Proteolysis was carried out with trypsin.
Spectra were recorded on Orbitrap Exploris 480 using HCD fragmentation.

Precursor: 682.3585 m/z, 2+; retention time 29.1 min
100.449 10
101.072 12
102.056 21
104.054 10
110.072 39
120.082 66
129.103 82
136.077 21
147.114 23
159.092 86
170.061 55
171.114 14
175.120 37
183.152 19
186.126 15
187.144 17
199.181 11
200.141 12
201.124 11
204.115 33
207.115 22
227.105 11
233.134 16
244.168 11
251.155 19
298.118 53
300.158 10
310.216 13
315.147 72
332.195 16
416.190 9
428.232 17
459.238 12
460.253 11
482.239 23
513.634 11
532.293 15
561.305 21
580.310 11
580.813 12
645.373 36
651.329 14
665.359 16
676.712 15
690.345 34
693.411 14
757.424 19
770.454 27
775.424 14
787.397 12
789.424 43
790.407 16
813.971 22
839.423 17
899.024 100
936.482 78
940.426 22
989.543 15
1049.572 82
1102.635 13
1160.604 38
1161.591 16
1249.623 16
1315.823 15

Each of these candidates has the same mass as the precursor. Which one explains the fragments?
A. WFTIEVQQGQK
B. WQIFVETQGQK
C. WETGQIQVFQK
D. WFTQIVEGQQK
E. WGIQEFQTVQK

B

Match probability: 0.99
Peaks accounted for: 147.114 (y1), 332.195 (y3), 460.253 (y4), 561.305 (y5), 690.345 (y6), 789.424 (y7), 936.482 (y8), 1049.572 (y9), 315.147 (b2), 428.232 (b3), 129.103 (y1-H2O), 1160.604 (y10-NH3), 580.310 (y10-H2O++), 580.813 (y10-NH3++), 298.118 (b2-NH3), 101.072 (immonium Q), 102.056 (immonium E), 120.082 (immonium F), 159.092 (immonium W)